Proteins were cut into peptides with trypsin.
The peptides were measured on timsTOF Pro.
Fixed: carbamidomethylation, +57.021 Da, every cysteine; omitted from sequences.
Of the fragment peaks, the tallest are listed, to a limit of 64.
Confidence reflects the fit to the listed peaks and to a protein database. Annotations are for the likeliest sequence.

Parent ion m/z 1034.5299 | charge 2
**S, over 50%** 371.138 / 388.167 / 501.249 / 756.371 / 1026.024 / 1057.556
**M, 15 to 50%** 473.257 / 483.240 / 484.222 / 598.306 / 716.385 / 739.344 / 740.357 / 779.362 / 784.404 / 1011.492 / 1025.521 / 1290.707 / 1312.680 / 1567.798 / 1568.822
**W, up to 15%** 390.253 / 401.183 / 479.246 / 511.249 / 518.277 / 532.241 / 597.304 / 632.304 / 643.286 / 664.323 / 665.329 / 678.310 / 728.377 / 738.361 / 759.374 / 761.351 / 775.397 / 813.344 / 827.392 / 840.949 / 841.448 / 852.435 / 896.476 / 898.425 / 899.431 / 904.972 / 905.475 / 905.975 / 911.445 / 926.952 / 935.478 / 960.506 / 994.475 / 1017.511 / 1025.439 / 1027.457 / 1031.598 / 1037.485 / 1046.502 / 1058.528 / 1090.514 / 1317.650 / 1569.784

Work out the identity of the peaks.
y4 (518.28) | y6 (716.39) | y8 (960.51) | y9 (1057.56) | y12 (1312.68) | y15 (1567.80) | y15(2+) (784.40) | y16(2+) (840.95) | y17(2+) (904.97) | b3 (388.17) | b4 (501.25) | b5 (598.31) | b7 (756.37) | b10 (1011.49) | y15-H2O(2+) (775.40) | b3-NH3 (371.14) | b4-H2O (483.24) | b4-NH3 (484.22) | b7-H2O (738.36) | b7-NH3 (739.34) | b10-NH3 (994.48) | a4 (473.26) | a7 (728.38) | parent-H2O(2+) (1025.52) | parent-NH3(2+) (1026.02) | int. PGTPGT (511.25) | int. PGTPPF (597.30) | y16(2+) M+1 (841.45) | y17(2+) M+1 (905.48) | y17(2+) M+2 (905.98)

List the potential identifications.
QMQLPGTPGTPPFPTIEEK 0.99
Further peaks fit a co-eluting peptide: DVLSGYNGTIFAYGQTSSGK, 2+, precursor 1033.00. Ions: y5 (479.25) | y7 (664.32) | y8 (827.39) | y9 (898.43)